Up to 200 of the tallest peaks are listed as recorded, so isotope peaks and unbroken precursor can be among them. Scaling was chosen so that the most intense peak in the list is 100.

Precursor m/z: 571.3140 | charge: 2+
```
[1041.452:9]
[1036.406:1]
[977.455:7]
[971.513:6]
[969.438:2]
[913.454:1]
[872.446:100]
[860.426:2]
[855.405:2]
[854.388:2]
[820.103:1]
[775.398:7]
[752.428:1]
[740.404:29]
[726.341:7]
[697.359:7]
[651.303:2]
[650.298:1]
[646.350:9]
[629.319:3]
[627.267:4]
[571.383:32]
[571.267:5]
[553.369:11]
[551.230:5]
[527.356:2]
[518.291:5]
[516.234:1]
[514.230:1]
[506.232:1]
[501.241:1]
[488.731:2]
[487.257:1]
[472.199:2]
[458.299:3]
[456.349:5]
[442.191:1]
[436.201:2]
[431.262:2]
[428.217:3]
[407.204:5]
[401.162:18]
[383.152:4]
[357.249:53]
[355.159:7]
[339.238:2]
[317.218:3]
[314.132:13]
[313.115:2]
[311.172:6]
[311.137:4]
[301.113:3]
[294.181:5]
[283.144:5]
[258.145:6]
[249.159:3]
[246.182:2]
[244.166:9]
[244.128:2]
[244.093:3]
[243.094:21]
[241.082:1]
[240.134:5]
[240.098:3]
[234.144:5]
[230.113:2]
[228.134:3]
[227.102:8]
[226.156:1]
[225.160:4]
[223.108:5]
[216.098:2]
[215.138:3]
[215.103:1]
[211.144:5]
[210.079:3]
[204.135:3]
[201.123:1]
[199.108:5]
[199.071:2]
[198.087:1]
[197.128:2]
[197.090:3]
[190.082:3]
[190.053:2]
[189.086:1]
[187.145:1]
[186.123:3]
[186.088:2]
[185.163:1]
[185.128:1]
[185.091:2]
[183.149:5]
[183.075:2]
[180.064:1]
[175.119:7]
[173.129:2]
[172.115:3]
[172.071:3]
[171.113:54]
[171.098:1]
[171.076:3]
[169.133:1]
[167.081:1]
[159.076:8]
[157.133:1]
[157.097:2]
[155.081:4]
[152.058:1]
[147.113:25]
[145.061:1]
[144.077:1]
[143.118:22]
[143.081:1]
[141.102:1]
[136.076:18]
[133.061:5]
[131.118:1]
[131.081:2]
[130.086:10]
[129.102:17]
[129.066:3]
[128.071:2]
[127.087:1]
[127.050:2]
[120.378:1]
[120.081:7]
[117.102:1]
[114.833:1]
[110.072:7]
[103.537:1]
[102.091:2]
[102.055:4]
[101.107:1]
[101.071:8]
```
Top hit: AVVPEQSGQVK
How sure: 0.99
Other candidates: n/a
PTMs: none | Precursor error: -0.4 ppm | Bond coverage: 8 of 10 | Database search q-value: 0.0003 | Source protein: Leucine-rich PPR motif-containing protein, mitochondrial (lrpprc, A0A8N1TT16) | Location: 77-87 | Protein's organism: Danio rerio | Order not fixed by the main ion series: A1-V2, G8-Q9
Peak annotations: Imm-Q (101.071); Imm-K (101.107); Imm-E (102.055); y1-H2O (129.102); y1-NH3 (130.086); a2 (143.118); y1 (147.113); b2 (171.113); b2 isotope (172.115); y2 (246.182); internal-PEQ (355.159); y8-NH3^2 (428.217); y4 (431.262); internal-PEQS (442.191); y5 (518.291); y6-NH3 (629.319); y6 (646.350); y7 (775.398); y8 (872.446); y9 (971.513)

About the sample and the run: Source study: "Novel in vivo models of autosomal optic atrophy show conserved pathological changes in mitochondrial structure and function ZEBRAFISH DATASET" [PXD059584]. Species sampled: Danio rerio. Sample details: material: larval heads. The proteins were cleaved with trypsin. The mass spectrometer was Q Exactive. Peaks come from MaxQuant's processed lists, in which most multiply charged fragments are given as 1+.